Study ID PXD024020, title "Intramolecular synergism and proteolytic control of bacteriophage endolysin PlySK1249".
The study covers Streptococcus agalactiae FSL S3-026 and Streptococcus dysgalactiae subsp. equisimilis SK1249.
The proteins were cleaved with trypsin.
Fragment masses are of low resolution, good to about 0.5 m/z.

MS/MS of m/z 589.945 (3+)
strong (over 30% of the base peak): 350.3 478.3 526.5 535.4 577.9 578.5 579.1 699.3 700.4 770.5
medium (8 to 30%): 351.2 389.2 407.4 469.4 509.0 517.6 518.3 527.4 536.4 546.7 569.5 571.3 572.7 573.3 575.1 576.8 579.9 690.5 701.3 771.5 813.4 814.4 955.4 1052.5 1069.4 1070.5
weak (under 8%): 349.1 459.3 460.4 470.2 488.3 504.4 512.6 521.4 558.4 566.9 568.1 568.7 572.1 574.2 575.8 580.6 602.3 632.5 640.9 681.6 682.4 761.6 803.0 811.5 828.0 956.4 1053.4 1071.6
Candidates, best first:
* LDTWHNTSNPNVNQK: fairly high, 90%
Modifications: none
Molecular formula: C75H114N24O26
Neutral mass: 1766.813 Da
Assigned peaks: 389.2 [y3], 488.3 [y4], 602.3 [y5], 699.3 [y6], 350.3 [y6²⁺], 813.4 [y7], 407.4 [y7²⁺], 558.4 [y10²⁺], 770.5 [y13²⁺], 828.0 [y14²⁺], 955.4 [b8], 478.3 [b8²⁺], 1069.4 [b9], 535.4 [b9²⁺], 640.9 [b11²⁺], 690.5 [b12²⁺], 811.5 [b14²⁺], 469.4 [b8-H2O²⁺], 526.5 [b9-H2O²⁺], 700.4 [y6 iso1], 814.4 [y7 iso1], 956.4 [b8 iso1], 1070.5 [b9 iso1]